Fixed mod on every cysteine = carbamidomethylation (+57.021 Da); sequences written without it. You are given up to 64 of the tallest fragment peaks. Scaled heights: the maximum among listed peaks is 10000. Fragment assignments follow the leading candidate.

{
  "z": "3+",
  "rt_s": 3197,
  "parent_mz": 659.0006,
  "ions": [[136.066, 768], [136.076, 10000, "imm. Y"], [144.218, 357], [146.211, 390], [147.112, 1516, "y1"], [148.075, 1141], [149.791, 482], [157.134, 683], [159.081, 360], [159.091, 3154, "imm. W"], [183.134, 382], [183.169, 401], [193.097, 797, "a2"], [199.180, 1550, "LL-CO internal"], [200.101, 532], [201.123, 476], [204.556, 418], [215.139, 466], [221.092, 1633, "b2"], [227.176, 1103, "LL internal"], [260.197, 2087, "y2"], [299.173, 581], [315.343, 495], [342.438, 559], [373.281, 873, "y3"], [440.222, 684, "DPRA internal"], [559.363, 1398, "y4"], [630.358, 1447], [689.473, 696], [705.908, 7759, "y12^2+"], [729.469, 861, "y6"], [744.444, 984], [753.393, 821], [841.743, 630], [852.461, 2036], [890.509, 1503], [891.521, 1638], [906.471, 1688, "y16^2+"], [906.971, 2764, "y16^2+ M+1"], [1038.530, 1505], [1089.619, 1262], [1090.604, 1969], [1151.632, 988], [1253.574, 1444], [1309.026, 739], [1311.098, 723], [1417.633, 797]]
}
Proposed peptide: YGNDDPRADEIAVWLLK, very high, 99%
Mods: none | Elemental formula: C89H135N23O28 | Calculated mass: 1973.9847 Da | Explained intensity: 58% | Backbone bonds with an ion: 8 of 16 | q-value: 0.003 | Species: Pseudoramibacter alactolyticus | Measured neutral mass: 1973.980 Da | Order not shown by the fragments: N3-D5, P6-I11, A12-V13

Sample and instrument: Organisms in this study: Anaerostipes caccae and Pseudoramibacter alactolyticus. Experimental condition: material: cells; time: mid-exponential phase. Digested with trypsin. The measurements used Q Exactive as the mass spectrometer and HCD for fragmentation.